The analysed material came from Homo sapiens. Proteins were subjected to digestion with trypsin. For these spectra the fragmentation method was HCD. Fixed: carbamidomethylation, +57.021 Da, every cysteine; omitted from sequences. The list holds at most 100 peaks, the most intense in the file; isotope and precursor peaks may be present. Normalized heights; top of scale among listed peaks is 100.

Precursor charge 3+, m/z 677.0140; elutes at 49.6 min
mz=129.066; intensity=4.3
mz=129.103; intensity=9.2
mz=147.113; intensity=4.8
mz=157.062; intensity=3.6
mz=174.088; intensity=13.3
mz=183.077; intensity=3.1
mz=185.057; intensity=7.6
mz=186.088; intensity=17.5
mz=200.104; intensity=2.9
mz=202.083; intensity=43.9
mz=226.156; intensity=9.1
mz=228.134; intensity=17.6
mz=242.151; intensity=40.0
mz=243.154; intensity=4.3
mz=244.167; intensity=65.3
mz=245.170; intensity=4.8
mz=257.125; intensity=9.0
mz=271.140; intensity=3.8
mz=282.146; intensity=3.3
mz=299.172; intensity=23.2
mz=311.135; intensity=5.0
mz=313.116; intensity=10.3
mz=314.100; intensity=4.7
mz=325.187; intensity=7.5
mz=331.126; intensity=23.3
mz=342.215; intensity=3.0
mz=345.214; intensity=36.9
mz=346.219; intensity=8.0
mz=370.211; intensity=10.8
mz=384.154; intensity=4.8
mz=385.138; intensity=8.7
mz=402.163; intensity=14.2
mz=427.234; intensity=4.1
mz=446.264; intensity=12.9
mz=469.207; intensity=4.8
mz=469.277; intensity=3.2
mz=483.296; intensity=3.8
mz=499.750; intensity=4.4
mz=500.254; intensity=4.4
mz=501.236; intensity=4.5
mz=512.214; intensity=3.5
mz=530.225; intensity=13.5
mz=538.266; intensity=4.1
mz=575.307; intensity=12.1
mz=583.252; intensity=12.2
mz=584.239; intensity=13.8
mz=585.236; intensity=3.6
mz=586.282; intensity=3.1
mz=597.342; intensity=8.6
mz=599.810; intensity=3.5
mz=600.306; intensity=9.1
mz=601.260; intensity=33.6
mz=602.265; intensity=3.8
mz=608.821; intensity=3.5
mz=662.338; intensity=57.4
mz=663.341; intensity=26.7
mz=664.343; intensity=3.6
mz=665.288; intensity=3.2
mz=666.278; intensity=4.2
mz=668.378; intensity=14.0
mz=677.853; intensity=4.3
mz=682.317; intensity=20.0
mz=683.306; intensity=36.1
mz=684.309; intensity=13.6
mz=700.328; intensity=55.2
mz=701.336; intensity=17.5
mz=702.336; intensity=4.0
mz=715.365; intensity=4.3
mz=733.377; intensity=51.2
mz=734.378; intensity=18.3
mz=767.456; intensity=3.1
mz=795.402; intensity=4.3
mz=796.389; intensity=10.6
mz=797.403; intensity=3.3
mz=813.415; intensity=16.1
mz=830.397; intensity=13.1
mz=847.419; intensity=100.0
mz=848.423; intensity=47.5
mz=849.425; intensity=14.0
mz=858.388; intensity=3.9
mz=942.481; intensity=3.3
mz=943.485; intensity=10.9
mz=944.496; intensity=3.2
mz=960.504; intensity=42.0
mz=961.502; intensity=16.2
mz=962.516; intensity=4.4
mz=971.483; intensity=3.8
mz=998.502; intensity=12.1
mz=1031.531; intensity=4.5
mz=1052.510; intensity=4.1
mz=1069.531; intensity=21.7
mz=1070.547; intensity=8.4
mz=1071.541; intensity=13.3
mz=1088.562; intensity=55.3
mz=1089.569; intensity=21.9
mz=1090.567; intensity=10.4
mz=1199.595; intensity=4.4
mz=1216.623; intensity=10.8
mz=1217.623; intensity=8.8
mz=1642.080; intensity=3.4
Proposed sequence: NSEAQAVIQGALNASETTPK (near certain)
Modified residues: none | Chemical formula: C84H141N25O33 | Monoisotopic mass: 2028.0124 Da | Precursor error: +3.8 ppm | Intensity explained: 90% | Backbone bonds with an ion: 18 of 19 | Precursor neutral mass: 2028.020 Da | Order not fixed by the main ion series: N1-S2
Peak assignments:
847.419,y8
244.167,y2
662.338,y6
1088.562,y11
700.328,b7
733.377,y7
848.423,y8 M+1
202.083,b2
960.504,y9
242.151,int. IQ
345.214,y3
683.306,b7-17
601.260,b6
663.341,y6 M+1
331.126,b3
299.172,int. QAV
1089.569,y11 M+1
1069.531,b11
682.317,b7-18
734.378,y7 M+1
228.134,int. LN
701.336,b7 M+1
186.088,int. QG
961.502,y9 M+1
813.415,b8
402.163,b4
849.425,y8 M+2
584.239,b6-17
684.309,b7-17 M+1
530.225,b5
1071.541,y11-17
174.088,a2
830.397,y8-17
446.264,y4
583.252,b6-18
575.307,y5
998.502,b10
943.485,y9-17
370.211,int. AQAV
1216.623,y12
796.389,b8-17
1090.567,y11 M+2
313.116,b3-18
129.103,y1-18
226.156,y2-18
600.306,y12-17^2
257.125,int. QGA
1217.623,y12 M+1
385.138,b4-17
346.219,y3 M+1
185.057,b2-17
147.113,y1
245.170,y2 M+1
384.154,b4-18
314.100,b3-17
1199.595,y12-17
715.365,y7-18
795.402,b8-18
243.154,int. IQ M+1
129.066,int. GA
1052.510,b11-17
702.336,b7 M+2
271.140,int. AQA
602.265,b6 M+1
664.343,y6 M+2
599.810,y12-18^2
512.214,b5-18
944.496,y9-17 M+1
200.104,int. AQ